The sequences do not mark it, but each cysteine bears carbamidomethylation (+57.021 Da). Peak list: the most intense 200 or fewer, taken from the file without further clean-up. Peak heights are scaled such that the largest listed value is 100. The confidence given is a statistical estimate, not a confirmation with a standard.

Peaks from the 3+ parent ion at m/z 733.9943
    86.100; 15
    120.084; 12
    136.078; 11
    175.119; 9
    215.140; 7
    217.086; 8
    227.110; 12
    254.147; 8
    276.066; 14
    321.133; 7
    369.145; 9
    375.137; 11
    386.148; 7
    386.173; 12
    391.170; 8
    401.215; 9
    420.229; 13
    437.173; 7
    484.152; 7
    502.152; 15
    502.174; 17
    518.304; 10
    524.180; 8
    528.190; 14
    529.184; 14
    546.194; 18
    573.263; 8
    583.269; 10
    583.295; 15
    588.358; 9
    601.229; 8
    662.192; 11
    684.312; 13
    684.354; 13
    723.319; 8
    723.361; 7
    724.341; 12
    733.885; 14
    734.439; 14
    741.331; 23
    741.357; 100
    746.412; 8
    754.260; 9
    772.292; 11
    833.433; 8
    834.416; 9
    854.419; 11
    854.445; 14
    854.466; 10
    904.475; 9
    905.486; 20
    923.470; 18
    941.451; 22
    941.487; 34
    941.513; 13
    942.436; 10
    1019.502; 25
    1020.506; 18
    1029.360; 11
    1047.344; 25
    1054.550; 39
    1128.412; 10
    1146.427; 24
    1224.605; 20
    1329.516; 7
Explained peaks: [(175.119, "y1"), (420.229, "y4"), (583.295, "y5"), (741.357, "y7"), (854.445, "y8"), (941.487, "y9"), (1054.550, "y10"), (386.173, "b3"), (546.194, "b4"), (772.292, "b6"), (1047.344, "b8"), (1146.427, "b9"), (724.341, "y7-NH3"), (923.470, "y9-H2O"), (369.145, "b3-NH3"), (528.190, "b4-H2O"), (529.184, "b4-NH3"), (1029.360, "b8-H2O"), (1128.412, "b9-H2O"), (1329.516, "b11-NH3"), (276.066, "internal-CD"), (375.137, "internal-CDV"), (601.229, "internal-PECDV"), (86.100, "Imm-L/I"), (136.078, "Imm-Y")]
ID: QQECPECDVLSLGTYSASR (0.99)
Modified residues: only the fixed ones
Molecular formula: C89H142N26O35S2
Bond coverage: 11 of 18
Protein match: Alpha-1,6-mannosyl-glycoprotein 2-beta-N-acetylglucosaminyltransferase (MGAT2, Q10469)
Protein positions: 280-298
Order not shown by the fragments: Q1-E3, P5-E6, C7-D8, G13-T14, S16-S18

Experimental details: organism=Homo sapiens. enzyme=trypsin. Data were collected on TripleTOF 5600.